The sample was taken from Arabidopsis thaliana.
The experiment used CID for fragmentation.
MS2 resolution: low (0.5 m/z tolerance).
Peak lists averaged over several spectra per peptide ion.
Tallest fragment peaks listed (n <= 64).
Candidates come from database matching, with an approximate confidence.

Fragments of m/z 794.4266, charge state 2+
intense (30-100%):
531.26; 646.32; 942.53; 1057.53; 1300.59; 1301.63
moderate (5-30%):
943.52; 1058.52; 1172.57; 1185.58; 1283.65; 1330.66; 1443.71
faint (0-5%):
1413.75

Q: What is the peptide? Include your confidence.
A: {"(itraq4)-LGTDDNAQLLDIR": "99%"}

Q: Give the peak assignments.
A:
y8	942.53
y9	1057.53
y10	1172.57
y12	1330.66
b4	531.26
b5	646.32
b10	1185.58
b11	1300.59
b12	1413.75
b11-NH3	1283.65
y8 isotope	943.52
y9 isotope	1058.52
b11 isotope	1301.63

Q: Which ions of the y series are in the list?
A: y8, y9, y10 and y12.

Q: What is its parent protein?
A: Rhodanese-like domain-containing protein 4, chloroplastic (STR4, Q9M158), residues 142 to 154.

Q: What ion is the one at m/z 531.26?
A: That's b4 at m/z 531.26, in other words the first 4 residues (LGTD), charge 1+.

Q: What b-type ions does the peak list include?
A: b4, b5, b10, b11 and b12.